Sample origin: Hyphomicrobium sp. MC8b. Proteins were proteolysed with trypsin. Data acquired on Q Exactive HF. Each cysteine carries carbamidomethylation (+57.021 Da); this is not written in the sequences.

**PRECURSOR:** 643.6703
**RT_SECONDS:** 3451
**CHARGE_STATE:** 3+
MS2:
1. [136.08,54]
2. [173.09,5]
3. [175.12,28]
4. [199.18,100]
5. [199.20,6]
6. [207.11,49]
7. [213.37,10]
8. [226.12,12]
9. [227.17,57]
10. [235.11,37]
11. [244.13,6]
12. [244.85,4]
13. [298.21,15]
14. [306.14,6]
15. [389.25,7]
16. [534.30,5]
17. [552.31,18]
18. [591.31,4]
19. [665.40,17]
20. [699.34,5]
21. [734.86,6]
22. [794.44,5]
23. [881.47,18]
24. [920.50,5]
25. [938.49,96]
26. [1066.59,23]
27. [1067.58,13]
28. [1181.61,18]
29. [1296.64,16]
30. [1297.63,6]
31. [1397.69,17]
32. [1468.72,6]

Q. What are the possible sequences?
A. LLAYATDDKGSELYTIR
Match confidence: 0.99

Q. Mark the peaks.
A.
a2 199.18
y8 938.49
b2 227.17
imm Y 136.08
int AY-CO 207.11
int AY 235.11
y1 175.12
y9 1066.59
y10 1181.61
y7 881.47
y4 552.31
y5 665.40
y12 1397.69
y11 1296.64
b3 298.21
y3 389.25
int AYA 306.14
y13 1468.72
int DK 244.13
y13++ 734.86
y12++ 699.34
y4-H2O 534.30
y6 794.44
int AT 173.09
y10++ 591.31

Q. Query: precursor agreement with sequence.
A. Taking 643.6703 as the calculated m/z, the error equals 0.0 ppm.

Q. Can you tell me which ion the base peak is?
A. The ion observed at m/z 199.18 is a2. It represents the first 2 residues (LL), charge 1+, minus CO.

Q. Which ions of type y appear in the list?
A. y1, y3, y4, y5, y6, y7, y8, y9, y10, y11, y12 and y13.

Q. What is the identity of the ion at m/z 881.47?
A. Assignment for m/z 881.47: y7, i.e. the last 7 residues (SELYTIR), charge 1+.